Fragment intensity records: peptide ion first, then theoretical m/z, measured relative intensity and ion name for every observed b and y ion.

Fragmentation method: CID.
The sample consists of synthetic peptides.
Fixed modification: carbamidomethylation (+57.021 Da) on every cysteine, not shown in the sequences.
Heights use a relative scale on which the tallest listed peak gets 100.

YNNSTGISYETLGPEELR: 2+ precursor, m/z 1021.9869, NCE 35
288.203 1 y2
392.156 1 b3
417.246 3 y3
479.188 2 b4
522.272 1 y9++
546.288 2 y4
580.236 1 b5
637.258 1 b6
643.341 23 y5
647.320 1 y11++
700.362 100 y6
732.372 3 y13++
750.342 5 b7
782.896 1 y14++
813.446 18 y7
826.412 1 y15++
837.374 2 b8
883.434 5 y16++
914.494 29 y8
940.455 1 y17++
1000.437 3 b9
1043.537 22 y9
1129.480 5 b10
1206.600 21 y10
1230.527 3 b11
1293.632 81 y11
1343.611 18 b12
1400.633 7 b13
1406.716 7 y12
1463.738 18 y13
1497.686 1 b14
1564.785 10 y14
1626.728 1 b15
1651.817 4 y15
1755.771 2 b16
1765.860 1 y16
1868.855 2 b17

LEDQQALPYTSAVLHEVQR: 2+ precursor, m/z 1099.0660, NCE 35
358.161 1 b3
402.246 2 y3
486.219 1 b4
531.289 4 y4
570.312 1 y10++
614.278 1 b5
668.347 14 y5
685.315 5 b6
700.370 2 y12++
756.912 1 y13++
781.432 18 y6
792.431 1 y14++
798.399 9 b7
856.460 2 y15++
880.500 5 y7
895.452 1 b8
898.447 1 b16++
920.489 8 y16++
951.537 4 y8
978.003 8 y17++
1038.569 8 y9
1042.524 1 y18++
1058.515 2 b9
1139.617 7 y10
1159.563 1 b10
1246.595 1 b11
1302.680 3 y11
1317.632 1 b12
1399.733 100 y12
1416.701 2 b13
1512.817 12 y13
1529.785 1 b14
1583.854 5 y14
1666.844 3 b15
1711.913 1 y15
1795.886 2 b16
1839.971 1 y16
1894.954 1 b17

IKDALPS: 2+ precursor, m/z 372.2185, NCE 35
106.050 1 y1
203.103 93 y2
242.186 6 b2
271.171 1 b5++
316.187 5 y3
319.697 15 b6++
357.213 1 b3
387.224 1 y4
428.250 6 b4
502.251 3 y5
541.334 100 b5
630.346 5 y6
638.387 1 b6

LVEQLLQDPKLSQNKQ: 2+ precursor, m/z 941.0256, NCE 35
275.171 1 y2
342.202 2 b3
389.214 3 y3
470.261 12 b4
471.772 2 y8++
517.273 2 y4
529.285 1 y9++
582.835 3 b10++
583.345 26 b5
593.315 1 y10++
604.305 18 y5
639.377 1 b11++
682.893 3 b12++
696.429 27 b6
706.399 2 y12++
717.389 13 y6
770.428 7 y13++
803.944 3 b14++
824.488 17 b7
834.949 13 y14++
845.484 4 y7
867.991 9 b15++
884.484 1 y15++
939.515 1 b8
942.537 100 y8
1036.567 1 b9
1057.564 26 y9
1164.662 3 b10
1185.622 15 y10
1277.746 22 b11
1298.706 23 y11
1364.778 6 b12
1411.790 6 y12
1492.837 7 b13
1539.849 1 y13
1606.880 6 b14
1668.891 1 y14
1734.975 1 b15
1767.960 1 y15

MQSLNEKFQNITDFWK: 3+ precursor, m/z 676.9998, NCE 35
260.106 6 b2
298.147 1 y4++
333.192 1 y2
347.138 2 b3
405.213 1 y6++
416.205 1 b7++
460.222 1 b4
462.235 1 y7++
480.261 3 y3
489.739 1 b8++
526.264 1 y8++
553.769 2 b9++
574.265 1 b5
595.287 2 y4
599.798 1 y9++
610.790 1 b10++
663.846 1 y10++
667.332 4 b11++
696.335 9 y5
703.308 1 b6
717.856 1 b12++
728.367 2 y11++
775.369 1 b13++
785.388 11 y12++
809.419 2 y6
831.403 1 b7
841.930 11 y13++
848.904 1 b14++
885.446 100 y14++
923.462 4 y7
941.943 5 b15++
949.476 6 y15++
978.471 1 b8
1051.521 1 y8
1106.530 1 b9
1198.589 1 y9
1220.573 1 b10
1326.684 1 y10
1333.657 1 b11
1455.727 1 y11
1569.770 1 y12

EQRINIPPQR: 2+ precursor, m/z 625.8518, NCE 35
175.119 1 y1
258.108 1 b2
303.178 2 y2
321.172 1 b5++
377.714 1 b6++
400.230 4 y3
414.210 4 b3
419.251 1 y7++
426.240 2 b7++
497.283 39 y4
497.301 39 y8++
527.294 4 b4
561.331 100 y9++
610.367 14 y5
641.337 4 b5
724.410 9 y6
754.421 22 b6
837.494 13 y7
851.473 4 b7
948.526 2 b8
993.595 1 y8
1076.585 10 b9
1121.654 2 y9

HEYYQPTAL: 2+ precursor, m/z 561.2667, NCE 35
203.139 9 y2
267.109 1 b2
297.121 1 b4++
304.187 1 y3
361.151 1 b5++
401.239 91 y4
430.172 4 b3
460.201 15 b7++
495.719 70 b8++
529.298 8 y5
593.235 8 b4
692.361 1 y6
721.294 100 b5
818.347 1 b6
855.425 1 y7
919.394 24 b7
984.467 1 y8
990.432 20 b8

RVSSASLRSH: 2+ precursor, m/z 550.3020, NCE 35
156.077 6 y1
243.109 6 y2
251.143 4 b5++
256.177 1 b2
300.167 1 y5++
335.685 1 y6++
343.209 1 b3
351.201 2 b7++
379.201 1 y7++
399.210 3 y3
429.251 55 b8++
430.241 4 b4
472.251 7 y9++
472.767 100 b9++
501.278 15 b5
512.294 9 y4
588.310 5 b6
599.326 2 y5
670.363 5 y6
701.394 12 b7
757.395 5 y7
844.427 13 y8
857.495 4 b8
943.496 25 y9
944.527 19 b9

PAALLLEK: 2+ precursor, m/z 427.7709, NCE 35
147.113 5 y1
169.097 24 b2
240.134 14 b3
276.155 5 y2
308.207 1 y5++
353.218 9 b4
379.245 1 y7++
389.239 11 y3
466.302 11 b5
502.324 17 y4
579.386 8 b6
615.408 17 y5
686.445 100 y6
708.429 9 b7
757.482 46 y7

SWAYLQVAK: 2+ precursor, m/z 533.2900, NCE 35
218.150 2 y2
223.142 1 y4++
274.119 45 b2
317.218 4 y3
345.156 12 b3
361.216 1 y6++
396.734 1 y7++
445.277 8 y4
489.774 3 y8++
508.219 6 b4
558.361 13 y5
621.303 5 b5
721.424 29 y6
749.362 2 b6
792.461 100 y7
848.430 3 b7
919.467 6 b8
978.541 1 y8

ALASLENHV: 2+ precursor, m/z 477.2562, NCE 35
185.128 31 b2
249.619 1 y4++
255.145 3 y2
256.166 16 b3
306.161 1 y5++
343.198 10 b4
349.677 1 y6++
369.188 9 y3
385.196 24 y7++
418.717 11 b8++
441.738 4 y8++
456.282 17 b5
498.231 41 y4
585.324 5 b6
611.315 20 y5
698.347 43 y6
699.367 15 b7
769.384 100 y7
836.426 2 b8
882.468 1 y8

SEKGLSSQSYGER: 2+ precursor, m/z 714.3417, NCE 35
217.082 1 b2
304.162 1 y2
345.177 3 b3
361.183 5 y3
370.172 1 y6++
402.198 6 b4
409.206 1 b8++
457.204 1 y8++
513.746 1 y9++
515.282 18 b5
524.246 7 y4
542.257 1 y10++
562.765 1 b11++
602.314 7 b6
606.304 100 y11++
611.278 15 y5
627.286 1 b12++
670.826 3 y12++
689.346 2 b7
739.337 8 y6
817.405 3 b8
826.369 27 y7
904.437 2 b9
913.401 71 y8
1026.485 16 y9
1067.500 3 b10
1083.506 69 y10
1124.522 1 b11
1211.601 4 y11
1253.564 4 b12

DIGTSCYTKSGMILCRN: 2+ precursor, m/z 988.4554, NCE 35
289.162 1 y2
387.187 1 b4
449.193 4 y3
474.219 1 b5
475.731 1 y8++
557.248 1 b10++
562.277 12 y4
585.758 2 b11++
634.250 3 b6
651.279 1 b12++
671.834 1 y11++
675.361 11 y5
707.821 1 b13++
751.849 5 y12++
764.363 4 b14++
795.365 12 y13++
797.313 4 b7
806.401 5 y6
844.378 7 b15++
863.423 14 y7
874.400 51 y15++
898.361 16 b8
922.429 62 b16++
930.942 100 y16++
950.455 40 y8
1026.456 4 b9
1078.550 13 y9
1113.488 5 b10
1170.510 3 b11
1179.597 17 y10
1301.550 2 b12
1342.661 11 y11
1414.634 4 b13
1502.691 4 y12
1527.718 3 b14
1589.723 2 y13
1687.749 1 b15
1690.771 1 y14
1747.792 1 y15
1843.850 1 b16
1860.876 1 y16

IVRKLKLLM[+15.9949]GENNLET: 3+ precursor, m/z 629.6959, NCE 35
185.134 1 b3++
213.160 3 b2
249.108 1 y2
249.182 1 b4++
362.192 1 y3
369.261 1 b3
369.771 1 b6++
426.313 1 b7++
476.235 1 y4
482.855 1 b8++
497.356 1 b4
556.373 2 b9++
584.884 29 b10++
590.278 100 y5
610.440 1 b5
649.405 2 b11++
706.426 2 b12++
719.321 1 y6
738.535 1 b6
763.448 24 b13++
776.342 1 y7
819.990 81 b14++
851.619 1 b7
884.511 46 b15++
887.498 1 y15++
923.378 1 y8
964.703 1 b8
1036.462 1 y9
1111.738 1 b9
1149.546 1 y10
1168.760 1 b10
1297.802 1 b11
1390.725 1 y12